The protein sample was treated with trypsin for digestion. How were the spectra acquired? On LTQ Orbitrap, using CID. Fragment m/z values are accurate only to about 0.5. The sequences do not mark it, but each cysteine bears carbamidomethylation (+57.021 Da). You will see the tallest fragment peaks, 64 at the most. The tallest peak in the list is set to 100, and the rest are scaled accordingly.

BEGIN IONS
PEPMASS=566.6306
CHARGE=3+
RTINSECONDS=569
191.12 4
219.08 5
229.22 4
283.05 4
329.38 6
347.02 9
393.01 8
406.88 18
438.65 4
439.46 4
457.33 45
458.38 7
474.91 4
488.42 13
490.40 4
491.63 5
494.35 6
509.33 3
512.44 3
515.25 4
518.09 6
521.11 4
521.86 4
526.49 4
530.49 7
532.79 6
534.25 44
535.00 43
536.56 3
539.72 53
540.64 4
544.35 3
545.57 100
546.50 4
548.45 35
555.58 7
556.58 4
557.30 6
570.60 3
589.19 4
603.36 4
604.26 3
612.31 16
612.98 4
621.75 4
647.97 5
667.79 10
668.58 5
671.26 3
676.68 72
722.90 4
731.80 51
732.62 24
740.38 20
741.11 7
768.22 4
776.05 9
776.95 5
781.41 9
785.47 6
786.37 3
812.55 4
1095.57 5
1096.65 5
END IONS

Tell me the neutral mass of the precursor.
The calculation (m/z − 1.00728) × 3 returns 1696.870 Da.

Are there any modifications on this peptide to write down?
Yes, it bears oxidation on M1.

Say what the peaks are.
457.33 = y4; 812.55 = y8; 406.88 = y8++; 1095.57 = y11 +PGE; 548.45 = y11++; 647.97 = y13++ +AK; 676.68 = y14++ +G; 740.38 = y15++ +Q; 776.05 = y16++ +A; 219.08 = b2 +M[+15.9949]A; 347.02 = b3 +Q; 191.12 = a2; 488.42 = y15-NH3+++ or y15-H2O+++; 612.31 = y12++ or b13-H2O++; 667.79 = y14-H2O++ or y14-NH3++; 458.38 = y4 iso1

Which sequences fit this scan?
M[+15.9949]AQGAKPGEGGQLPGRK (99%)